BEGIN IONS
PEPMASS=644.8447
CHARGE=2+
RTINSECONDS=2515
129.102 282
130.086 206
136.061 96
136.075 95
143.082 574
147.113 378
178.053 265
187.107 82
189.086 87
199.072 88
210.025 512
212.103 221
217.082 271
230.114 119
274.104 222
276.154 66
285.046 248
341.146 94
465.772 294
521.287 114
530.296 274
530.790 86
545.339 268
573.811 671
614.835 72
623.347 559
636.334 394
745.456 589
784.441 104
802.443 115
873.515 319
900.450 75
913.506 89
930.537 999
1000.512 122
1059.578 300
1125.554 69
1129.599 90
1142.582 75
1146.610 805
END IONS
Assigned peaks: 147.113 y1 +K; 276.154 y2 +E; 545.339 y4 +RL; 745.456 y6 +TV; 873.515 y7 +Q; 930.537 y8 +G; 465.772 y8^2; 1059.578 y9 +E; 530.296 y9^2; 1146.610 y10 +S; 573.811 y10^2; 143.082 b1 +[Carbamyl]-V; 230.114 b2 +S; 900.450 b8; 1142.582 b10 +LE; 129.102 y1-H2O; 130.086 y1-NH3; 913.506 y8-NH3; 521.287 y9-H2O^2; 212.103 b2-H2O; 341.146 b3-H2O; 1125.554 b10-NH3; 636.334 precursor-NH3^2; 189.086 internal SE-CO; 199.072 internal SE-H2O; 217.082 internal SE; 274.104 internal SEG
Candidates, best first:
1) [Carbamyl]-VSEGQTVRLEK, probability 85%
Precursor mass error: -2.7 ppm
Backbone bonds with an ion: 9 of 10
Neutral mass: 1287.675 Da

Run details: Protease: trypsin. Mass spectrometer used: Q Exactive Plus.